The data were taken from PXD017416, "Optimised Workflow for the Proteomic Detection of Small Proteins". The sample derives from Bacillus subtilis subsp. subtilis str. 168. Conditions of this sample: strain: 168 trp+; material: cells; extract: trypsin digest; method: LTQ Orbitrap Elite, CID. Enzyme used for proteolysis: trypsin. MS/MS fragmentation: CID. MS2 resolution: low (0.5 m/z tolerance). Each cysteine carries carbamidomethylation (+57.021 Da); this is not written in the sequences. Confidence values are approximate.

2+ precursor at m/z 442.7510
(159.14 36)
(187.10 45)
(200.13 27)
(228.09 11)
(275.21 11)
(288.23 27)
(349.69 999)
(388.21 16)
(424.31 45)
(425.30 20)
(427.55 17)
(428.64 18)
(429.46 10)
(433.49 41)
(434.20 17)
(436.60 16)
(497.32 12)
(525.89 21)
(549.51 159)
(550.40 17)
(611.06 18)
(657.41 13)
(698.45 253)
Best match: SVPNVVNR
Estimated confidence: tentative, 50%
Peak labels:
(159.14 36) a2
(187.10 45) b2
(200.13 27) unknown
(228.09 11) unknown
(275.21 11) unknown
(288.23 27) unknown
(349.69 999) y6^2
(388.21 16) unknown
(424.31 45) unknown
(425.30 20) unknown
(427.55 17) unknown
(428.64 18) unknown
(429.46 10) unknown
(433.49 41) unknown
(434.20 17) unknown
(436.60 16) unknown
(497.32 12) unknown
(525.89 21) unknown
(549.51 159) unknown
(550.40 17) unknown
(611.06 18) unknown
(657.41 13) unknown
(698.45 253) y6